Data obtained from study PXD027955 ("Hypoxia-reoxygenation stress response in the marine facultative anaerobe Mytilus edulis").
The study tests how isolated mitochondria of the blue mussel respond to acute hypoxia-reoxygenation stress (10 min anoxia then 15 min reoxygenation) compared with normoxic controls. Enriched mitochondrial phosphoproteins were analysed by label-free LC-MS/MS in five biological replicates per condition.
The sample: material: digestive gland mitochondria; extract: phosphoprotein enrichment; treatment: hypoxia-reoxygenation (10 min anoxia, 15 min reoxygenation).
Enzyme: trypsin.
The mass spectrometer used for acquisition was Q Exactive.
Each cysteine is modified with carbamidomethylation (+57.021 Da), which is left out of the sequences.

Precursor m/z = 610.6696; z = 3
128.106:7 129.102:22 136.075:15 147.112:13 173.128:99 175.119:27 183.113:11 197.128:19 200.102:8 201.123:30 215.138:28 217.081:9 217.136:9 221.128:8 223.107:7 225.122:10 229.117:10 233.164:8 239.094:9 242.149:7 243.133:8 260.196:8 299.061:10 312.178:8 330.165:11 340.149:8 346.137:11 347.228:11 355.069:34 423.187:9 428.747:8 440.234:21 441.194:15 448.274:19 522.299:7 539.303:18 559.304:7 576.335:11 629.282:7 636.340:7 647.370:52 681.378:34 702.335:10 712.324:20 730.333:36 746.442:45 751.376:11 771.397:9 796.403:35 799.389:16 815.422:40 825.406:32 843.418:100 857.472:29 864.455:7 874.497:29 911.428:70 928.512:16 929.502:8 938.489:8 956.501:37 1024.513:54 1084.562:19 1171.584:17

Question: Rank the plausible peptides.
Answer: EIDRDTLIQVAQTSLK
Confidence: firm

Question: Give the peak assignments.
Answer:
y1-H2O	129.102
y1	147.112
internal AQ	200.102
a2	215.138
internal DT	217.081
b2-H2O	225.122
internal ID	229.117
internal IQ	242.149
b2	243.133
y2	260.196
a3	330.165
b3-H2O	340.149
y3	347.228
y8-H2O²⁺	428.747
y4	448.274
y5-NH3	559.304
y5	576.335
b5	629.282
y6	647.370
a6	702.335
b6-H2O	712.324
b6	730.333
y7	746.442
a7	815.422
b7-H2O	825.406
b7	843.418
y8-NH3	857.472
y8	874.497
a8	928.512
b8-H2O	938.489
b8	956.501
b9	1084.562
Likely co-fragmented peptide: TVELDTFLDDAAVQHR (3+), giving y1 175.119, b2 201.123, y2 312.178, y3 440.234, y4 539.303, y6 681.378, y7 796.403, y8 911.428, y9 1024.513, y10 1171.584